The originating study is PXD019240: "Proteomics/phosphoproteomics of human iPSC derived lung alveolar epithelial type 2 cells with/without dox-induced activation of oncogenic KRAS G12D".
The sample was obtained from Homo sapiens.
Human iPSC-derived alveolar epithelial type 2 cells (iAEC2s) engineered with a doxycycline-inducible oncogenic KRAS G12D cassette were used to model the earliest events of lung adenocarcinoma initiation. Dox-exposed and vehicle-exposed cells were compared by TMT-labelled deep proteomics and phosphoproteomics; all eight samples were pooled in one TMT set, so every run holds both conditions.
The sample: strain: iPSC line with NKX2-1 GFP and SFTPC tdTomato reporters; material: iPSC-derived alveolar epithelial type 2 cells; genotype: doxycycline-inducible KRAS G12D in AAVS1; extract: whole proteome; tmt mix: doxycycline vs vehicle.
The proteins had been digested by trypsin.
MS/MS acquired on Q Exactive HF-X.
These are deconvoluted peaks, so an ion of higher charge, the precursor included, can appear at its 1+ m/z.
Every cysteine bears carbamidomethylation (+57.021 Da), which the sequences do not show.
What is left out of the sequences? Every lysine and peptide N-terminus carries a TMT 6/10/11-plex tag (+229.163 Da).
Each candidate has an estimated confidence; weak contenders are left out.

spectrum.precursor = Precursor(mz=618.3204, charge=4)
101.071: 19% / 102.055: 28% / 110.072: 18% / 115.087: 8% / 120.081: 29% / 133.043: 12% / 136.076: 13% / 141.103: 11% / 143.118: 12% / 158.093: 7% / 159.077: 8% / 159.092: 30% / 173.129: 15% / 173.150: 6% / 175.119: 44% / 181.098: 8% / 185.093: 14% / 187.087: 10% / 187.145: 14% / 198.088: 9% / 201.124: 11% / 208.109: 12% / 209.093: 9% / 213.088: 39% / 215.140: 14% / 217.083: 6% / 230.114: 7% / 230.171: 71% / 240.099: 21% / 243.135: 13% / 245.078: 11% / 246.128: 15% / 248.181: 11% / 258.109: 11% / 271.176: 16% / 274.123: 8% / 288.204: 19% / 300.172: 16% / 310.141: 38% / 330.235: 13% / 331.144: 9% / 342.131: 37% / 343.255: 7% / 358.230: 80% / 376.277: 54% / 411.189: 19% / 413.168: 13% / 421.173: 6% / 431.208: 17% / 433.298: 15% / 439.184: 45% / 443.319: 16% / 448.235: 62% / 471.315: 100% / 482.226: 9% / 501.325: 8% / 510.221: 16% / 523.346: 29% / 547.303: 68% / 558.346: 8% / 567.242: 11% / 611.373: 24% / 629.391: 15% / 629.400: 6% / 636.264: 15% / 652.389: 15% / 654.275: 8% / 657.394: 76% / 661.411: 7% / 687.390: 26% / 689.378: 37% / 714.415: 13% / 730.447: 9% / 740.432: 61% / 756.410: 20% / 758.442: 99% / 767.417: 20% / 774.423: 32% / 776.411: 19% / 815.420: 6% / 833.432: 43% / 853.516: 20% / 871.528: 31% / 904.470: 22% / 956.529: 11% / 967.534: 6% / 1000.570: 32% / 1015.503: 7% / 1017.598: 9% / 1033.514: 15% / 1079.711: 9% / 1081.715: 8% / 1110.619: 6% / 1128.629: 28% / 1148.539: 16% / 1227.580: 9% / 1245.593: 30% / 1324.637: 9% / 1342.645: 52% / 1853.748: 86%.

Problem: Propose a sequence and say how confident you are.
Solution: QIWTLEQPPDEAGSAAVCLR
Match confidence: high, 99%

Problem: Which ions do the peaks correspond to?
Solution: [(101.071, "immonium Q"), (102.055, "immonium E"), (133.043, "immonium C(cam)"), (158.093, "y1-NH3"), (159.077, "int(SA)"), (159.092, "immonium W"), (175.119, "y1"), (185.093, "int(PD-CO)"), (187.145, "int(TL-CO)"), (213.088, "int(PD)"), (215.140, "int(TL)"), (217.083, "int(DE-CO)"), (230.114, "int(SAA)"), (230.171, "tag ion"), (240.099, "int(EQ-H2O)"), (243.135, "int(LE)"), (245.078, "int(DE)"), (246.128, "int(CL-CO)"), (258.109, "int(EQ)"), (271.176, "y2-NH3"), (274.123, "int(CL)"), (288.204, "y2"), (300.172, "int(IW)"), (310.141, "int(PPD)"), (330.235, "a1"), (331.144, "int(AVC)"), (342.131, "int(PDE)"), (358.230, "b1"), (413.168, "int(PDEA)"), (431.208, "y3-NH3"), (439.184, "int(PPDE)"), (443.319, "a2"), (448.235, "y3"), (471.315, "b2"), (510.221, "int(PPDEA)"), (547.303, "y4"), (567.242, "int(PPDEAG)"), (629.400, "a3"), (657.394, "b3"), (689.378, "y6"), (730.447, "a4"), (740.432, "b4-H2O"), (758.442, "b4"), (776.411, "y7"), (815.420, "y8-H2O"), (833.432, "y8"), (853.516, "b5-H2O"), (871.528, "b5"), (904.470, "y9"), (1000.570, "b6"), (1015.503, "y10-H2O"), (1033.514, "y10"), (1110.619, "b7-H2O"), (1128.629, "b7"), (1148.539, "y11"), (1227.580, "y12-H2O"), (1245.593, "y12"), (1324.637, "y13-H2O"), (1342.645, "y13")]